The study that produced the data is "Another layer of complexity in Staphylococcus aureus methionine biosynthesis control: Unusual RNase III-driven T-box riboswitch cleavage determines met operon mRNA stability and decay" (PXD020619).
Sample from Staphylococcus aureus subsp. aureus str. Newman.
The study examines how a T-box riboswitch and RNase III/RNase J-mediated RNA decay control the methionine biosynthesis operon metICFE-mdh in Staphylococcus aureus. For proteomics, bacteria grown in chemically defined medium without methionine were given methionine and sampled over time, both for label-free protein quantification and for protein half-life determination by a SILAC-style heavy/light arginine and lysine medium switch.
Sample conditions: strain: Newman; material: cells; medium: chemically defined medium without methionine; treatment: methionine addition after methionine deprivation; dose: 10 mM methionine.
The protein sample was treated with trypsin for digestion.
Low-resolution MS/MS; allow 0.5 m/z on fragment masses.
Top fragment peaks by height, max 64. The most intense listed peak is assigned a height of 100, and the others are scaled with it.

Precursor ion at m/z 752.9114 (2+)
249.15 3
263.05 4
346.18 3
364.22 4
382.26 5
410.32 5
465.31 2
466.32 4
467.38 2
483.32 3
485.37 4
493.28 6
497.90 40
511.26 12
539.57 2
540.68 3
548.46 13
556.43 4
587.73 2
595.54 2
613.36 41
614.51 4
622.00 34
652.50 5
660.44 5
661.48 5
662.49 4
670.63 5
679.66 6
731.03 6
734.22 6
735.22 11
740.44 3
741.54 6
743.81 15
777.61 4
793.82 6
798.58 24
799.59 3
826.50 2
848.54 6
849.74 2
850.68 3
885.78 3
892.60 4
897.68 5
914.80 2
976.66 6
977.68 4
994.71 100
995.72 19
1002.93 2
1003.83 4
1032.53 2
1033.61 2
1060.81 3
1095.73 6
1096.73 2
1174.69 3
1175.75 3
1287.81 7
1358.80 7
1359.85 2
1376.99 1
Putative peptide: FDFTPVGKPANIAK [confident, 99%]
Modified residues: none; Chemical formula: C71H109N17O19; Precursor error: -0.2 ppm; Backbone bonds with an ion: 10 of 13; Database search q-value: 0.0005; Protein match: Ribonuclease J 1 (rnj1, Q99V09); Protein's organism: Staphylococcus aureus; Precursor neutral mass: 1503.808 Da; Stretches of unproven order: F1-D2, P9-N11
What each peak is:
mz,ion
263.05,b2
382.26,a3
410.32,b3
483.32,a4
493.28,b4-H2O
497.90,y10^2
511.26,b4
548.46,y11^2
595.54,y6-H2O
613.36,y6
614.51,y6 iso1
622.00,y12^2
741.54,y7
743.81,precursor-H2O^2
798.58,y8
799.59,y8 iso1
892.60,b8
897.68,y9
976.66,y10-H2O
994.71,y10
995.72,y10 iso1
1095.73,y11
1096.73,y11 iso1
1174.69,b11
1287.81,b12
1358.80,b13
1359.85,b13 iso1